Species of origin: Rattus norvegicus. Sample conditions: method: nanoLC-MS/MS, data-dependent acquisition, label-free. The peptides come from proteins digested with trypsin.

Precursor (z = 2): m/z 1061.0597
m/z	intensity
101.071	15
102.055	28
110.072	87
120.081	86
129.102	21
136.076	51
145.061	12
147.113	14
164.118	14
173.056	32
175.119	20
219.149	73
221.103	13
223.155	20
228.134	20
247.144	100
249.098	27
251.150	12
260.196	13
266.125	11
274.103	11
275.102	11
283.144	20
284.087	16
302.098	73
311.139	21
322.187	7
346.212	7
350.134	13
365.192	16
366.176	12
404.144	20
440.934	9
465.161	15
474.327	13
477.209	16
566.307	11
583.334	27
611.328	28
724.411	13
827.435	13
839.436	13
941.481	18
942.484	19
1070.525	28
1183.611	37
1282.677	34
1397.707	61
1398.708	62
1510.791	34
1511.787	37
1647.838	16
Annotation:
- 101.071: Q immonium
- 102.055: E immonium
- 110.072: H immonium
- 120.081: F immonium
- 175.119: y1
- 219.149: a2
- 223.155: internal HI-CO
- 228.134: internal VQ
- 247.144: b2
- 251.150: internal HI
- 266.125: internal QH
- 322.187: y2
- 346.212: b3
- 365.192: internal VQH
- 366.176: internal HID
- 583.334: a5
- 611.328: b5
- 724.411: b6
- 827.435: y7
- 839.436: b7
- 941.481: y8
- 942.484: y8 iso1
- 1070.525: y9
- 1183.611: y10
- 1282.677: y11
- 1397.707: y12
- 1398.708: y12 iso1
- 1510.791: y13
- 1511.787: y13 iso1
- 1647.838: y14
Best match: VFVQHIDVLENSLGFTFR
Estimated confidence: 0.99
Other candidates: none close
Mods: none
Formula: C99H149N25O27
Error: -0.3 ppm
Matched intensity: 68%
From protein: Alpha-2u globulin (Obp3, Q63213)
Residues: 59-76
Protein's organism: Rattus norvegicus